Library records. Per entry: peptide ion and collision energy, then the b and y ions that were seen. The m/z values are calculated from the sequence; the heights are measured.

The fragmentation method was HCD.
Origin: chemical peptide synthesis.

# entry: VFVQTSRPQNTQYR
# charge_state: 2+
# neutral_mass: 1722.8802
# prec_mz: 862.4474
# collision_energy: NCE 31
175.119  84% [y1],
247.144  66% [b2],
338.182  100% [y2],
346.213  13% [b3],
474.271  7% [b4],
531.776  5% [y8++],
567.289  6% [y4],
575.292  12% [y9++],
625.815  8% [y10++],
681.331  9% [y5],
739.379  6% [y12++],
812.913  6% [y13++],
818.452  35% [b7],
906.443  86% [y7],
1157.606  7% [b10],
1549.776  23% [b13]

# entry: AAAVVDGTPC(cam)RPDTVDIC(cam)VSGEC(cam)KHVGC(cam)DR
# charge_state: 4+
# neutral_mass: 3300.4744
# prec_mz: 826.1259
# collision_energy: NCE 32
143.081  38% [b2],
175.119  23% [y1],
214.119  100% [b3],
313.187  44% [b4],
372.166  8% [y6++],
412.255  7% [b5],
507.198  24% [y4],
516.229  11% [y8++],
606.266  21% [y5],
609.261  5% [y10++],
652.777  16% [y11++],
702.311  7% [y12++],
743.325  25% [y6],
782.327  10% [y13++],
838.869  20% [y14++],
871.420  5% [y7],
873.051  35% [y22+++],
906.733  11% [y23+++],
925.740  41% [y24+++],
964.083  66% [y25+++],
996.440  10% [y17++],
997.105  85% [y26+++],
999.475  13% [b19++],
1030.128  13% [y27+++],
1031.451  12% [y8],
1053.807  9% [y28+++],
1217.515  8% [y10],
1304.547  17% [y11]

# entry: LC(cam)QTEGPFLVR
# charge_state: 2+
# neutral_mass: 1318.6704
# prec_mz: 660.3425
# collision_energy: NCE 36
175.119  44% [y1],
274.122  41% [b2],
274.187  14% [y2],
316.200  4% [y5++],
387.271  12% [y3],
534.340  6% [y4],
631.393  24% [y5],
688.414  100% [y6],
817.457  43% [y7],
918.504  83% [y8],
1046.563  81% [y9],
1206.594  5% [y10]

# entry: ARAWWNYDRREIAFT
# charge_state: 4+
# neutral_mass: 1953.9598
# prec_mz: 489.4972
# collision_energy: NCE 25
120.066  17% [y1],
228.146  1% [b2],
243.135  1% [b4++],
267.134  1% [y2],
299.183  1% [b3],
336.174  2% [b5++],
393.196  1% [b6++],
446.754  2% [y7++],
490.909  1% [y11+++],
502.245  2% [b11+++],
504.267  1% [y8++],
539.939  4% [b12+++],
563.618  40% [b13+++],
585.799  8% [y9++],
612.641  100% [b14+++],
642.820  20% [y10++],
671.341  1% [b5],
735.860  3% [y11++],
785.384  1% [b6],
844.924  1% [b13++],
1063.474  2% [b8]

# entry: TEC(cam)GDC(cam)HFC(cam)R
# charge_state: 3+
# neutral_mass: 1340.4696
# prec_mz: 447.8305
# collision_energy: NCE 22
175.119  1% [y1],
231.098  17% [b2],
310.142  1% [y4++],
335.150  2% [y2],
390.157  8% [y5++],
391.128  1% [b3],
430.637  1% [b7++],
447.671  2% [y6++],
476.182  19% [y7++],
482.218  4% [y3],
556.197  100% [y8++],
563.177  1% [b5],
619.277  2% [y4],
620.718  13% [y9++],
779.308  1% [y5],
894.335  1% [y6],
951.356  1% [y7]

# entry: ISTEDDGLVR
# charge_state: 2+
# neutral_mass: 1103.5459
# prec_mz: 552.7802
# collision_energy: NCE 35
175.119  19% [y1],
201.123  19% [b2],
274.187  9% [y2],
387.271  2% [y3],
402.198  1% [y7++],
444.293  60% [y4],
452.722  3% [y8++],
559.320  41% [y5],
674.347  61% [y6],
718.289  1% [b7],
803.389  46% [y7],
904.437  76% [y8],
991.469  100% [y9]

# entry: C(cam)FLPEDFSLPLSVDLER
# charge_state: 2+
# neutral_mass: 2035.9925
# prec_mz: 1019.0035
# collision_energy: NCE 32
175.119  10% [y1],
304.162  3% [y2],
417.246  20% [y3],
464.759  1% [y8++],
532.273  8% [y4],
631.341  4% [y5],
718.373  8% [y6],
762.313  1% [b6],
808.912  4% [y14++],
831.457  3% [y7],
865.454  1% [y15++],
909.381  1% [b7],
928.510  100% [y8],
1041.594  18% [y9],
1109.497  1% [b9],
1128.626  35% [y10],
1275.694  14% [y11],
1390.721  7% [y12],
1519.764  3% [y13],
1616.817  19% [y14]

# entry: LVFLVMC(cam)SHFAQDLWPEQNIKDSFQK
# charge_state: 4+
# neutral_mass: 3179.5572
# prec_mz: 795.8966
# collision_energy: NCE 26
147.113  11% [y1],
213.160  80% [b2],
360.228  48% [b3],
445.230  3% [y11+++],
473.312  17% [b4],
509.272  10% [y4],
554.293  3% [y9++],
572.381  7% [b5],
617.809  3% [b10++],
624.299  4% [y5],
667.341  100% [y11++],
744.367  5% [y18+++],
752.394  14% [y6],
760.381  36% [y12++],
773.378  10% [y19+++],
774.871  6% [b13++],
816.923  8% [y13++],
826.722  12% [y20+++],
870.402  51% [y21+++],
874.436  9% [y14++],
903.425  73% [y22+++],
938.465  18% [y15++],
941.119  32% [y23+++],
950.484  10% [b8],
979.521  13% [y8],
990.142  73% [y24+++],
1333.675  40% [y11]

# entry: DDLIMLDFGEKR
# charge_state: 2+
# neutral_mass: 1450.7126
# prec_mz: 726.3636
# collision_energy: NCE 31
175.119  8% [y1],
231.061  13% [b2],
303.214  11% [y2],
344.145  74% [b3],
376.190  1% [y6++],
432.257  1% [y3],
432.732  3% [y7++],
457.229  24% [b4],
489.278  8% [y4],
498.253  11% [y8++],
554.795  9% [y9++],
588.270  7% [b5],
611.337  5% [y10++],
636.346  35% [y5],
668.850  2% [y11++],
701.354  1% [b6],
751.373  38% [y6],
864.457  48% [y7],
995.498  100% [y8],
1108.582  23% [y9],
1221.666  1% [y10]

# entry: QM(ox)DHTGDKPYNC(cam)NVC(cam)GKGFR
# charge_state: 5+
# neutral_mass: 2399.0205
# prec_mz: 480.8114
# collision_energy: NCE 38
175.119  33% [y1],
254.156  6% [y4++],
282.666  8% [y5++],
322.187  9% [y2],
362.682  44% [y6++],
379.209  100% [y3],
412.216  15% [y7++],
469.237  8% [y8++],
507.304  18% [y4],
513.719  4% [b9++],
549.253  15% [y9++],
564.325  77% [y5],
606.274  7% [y10++],
652.272  3% [b11++],
687.806  4% [y11++],
724.356  73% [y6],
736.332  12% [y12++],
801.283  3% [b7],
823.424  14% [y7],
929.378  3% [b8],
937.467  11% [y8],
1026.431  8% [b9],
1097.498  4% [y9],
1211.541  3% [y10]

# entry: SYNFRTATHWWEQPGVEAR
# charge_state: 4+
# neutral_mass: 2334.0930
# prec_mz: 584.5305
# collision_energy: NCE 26
175.119  7% [y1],
237.637  3% [y4++],
246.156  13% [y2],
251.103  8% [b2],
314.674  89% [y6++],
375.199  34% [y3],
474.267  22% [y4],
484.227  3% [b11+++],
527.241  5% [b12+++],
531.289  39% [y5],
539.757  4% [b9++],
569.927  6% [b13+++],
628.341  99% [y6],
632.797  15% [b10++],
695.673  5% [y17+++],
725.836  35% [b11++],
756.400  3% [y7],
790.357  100% [b12++],
840.400  12% [b7],
854.387  84% [b13++],
931.424  19% [b15++],
941.448  3% [b8],
980.958  2% [b16++],
1078.506  6% [b9],
1264.586  5% [b10]

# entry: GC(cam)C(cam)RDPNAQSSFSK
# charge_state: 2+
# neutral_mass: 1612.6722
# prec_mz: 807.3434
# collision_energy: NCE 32
147.113  24% [y1],
234.145  76% [y2],
381.213  19% [y3],
466.179  15% [b8++],
468.245  26% [y4],
530.208  15% [b9++],
555.277  32% [y5],
649.218  100% [b5],
860.314  35% [b7],
931.351  34% [b8],
965.469  37% [y9],
1059.409  49% [b9],
1146.442  18% [b10],
1233.474  28% [b11],
1380.542  15% [b12]

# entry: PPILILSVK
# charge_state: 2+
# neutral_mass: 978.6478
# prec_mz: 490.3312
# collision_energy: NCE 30
147.113  31% [y1],
195.113  6% [b2],
246.181  8% [y2],
308.197  10% [b3],
333.213  8% [y3],
393.278  2% [y7++],
421.281  10% [b4],
441.805  100% [y8++],
446.297  9% [y4],
534.365  11% [b5],
559.381  13% [y5],
647.449  10% [b6],
672.465  40% [y6],
734.481  16% [b7],
785.549  21% [y7],
833.549  4% [b8],
882.602  66% [y8]